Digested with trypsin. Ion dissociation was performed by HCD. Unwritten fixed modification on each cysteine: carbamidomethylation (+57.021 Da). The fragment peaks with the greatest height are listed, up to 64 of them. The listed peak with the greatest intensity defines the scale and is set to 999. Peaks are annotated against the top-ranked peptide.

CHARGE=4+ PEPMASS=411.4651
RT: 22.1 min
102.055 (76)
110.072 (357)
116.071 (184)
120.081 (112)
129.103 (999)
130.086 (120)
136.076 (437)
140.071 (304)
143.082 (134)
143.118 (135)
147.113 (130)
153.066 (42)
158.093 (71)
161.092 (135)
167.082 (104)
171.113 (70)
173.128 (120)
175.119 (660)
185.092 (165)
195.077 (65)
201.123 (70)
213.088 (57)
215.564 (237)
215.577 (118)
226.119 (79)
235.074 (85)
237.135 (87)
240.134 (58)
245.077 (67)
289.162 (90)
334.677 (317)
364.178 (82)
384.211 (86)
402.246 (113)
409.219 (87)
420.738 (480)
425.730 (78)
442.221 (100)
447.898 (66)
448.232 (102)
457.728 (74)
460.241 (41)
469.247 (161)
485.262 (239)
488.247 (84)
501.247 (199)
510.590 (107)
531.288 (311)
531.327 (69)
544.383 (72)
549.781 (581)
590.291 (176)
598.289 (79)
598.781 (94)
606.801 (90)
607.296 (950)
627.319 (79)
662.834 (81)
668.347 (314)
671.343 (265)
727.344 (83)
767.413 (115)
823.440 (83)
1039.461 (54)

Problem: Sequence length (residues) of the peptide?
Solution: 14 amino acid residues.

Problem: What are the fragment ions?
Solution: y1 = 175.119, y4 = 488.247, y7(2+) = 420.738, y8(2+) = 485.262, y9(2+) = 549.781, y10(2+) = 607.296, y11(2+) = 671.343, y11(3+) = 447.898, y13(3+) = 510.590, b2 = 201.123, y1-NH3 = 158.093, y5-NH3 = 627.319, y7-NH3 = 823.440, y10-H2O(2+) = 598.289, y10-NH3(2+) = 598.781, y11-NH3(2+) = 662.834, a2 = 173.128, imm(E) = 102.055, y11(3+) M+1 = 448.232

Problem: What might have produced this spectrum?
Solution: ISTKN[+0.9840]EEPVRSPER (confident)

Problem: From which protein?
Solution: SWI/SNF complex subunit SMARCC1 (SMARCC1, Q92922, Homo sapiens), residues 300 to 313.

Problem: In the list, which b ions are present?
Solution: b2.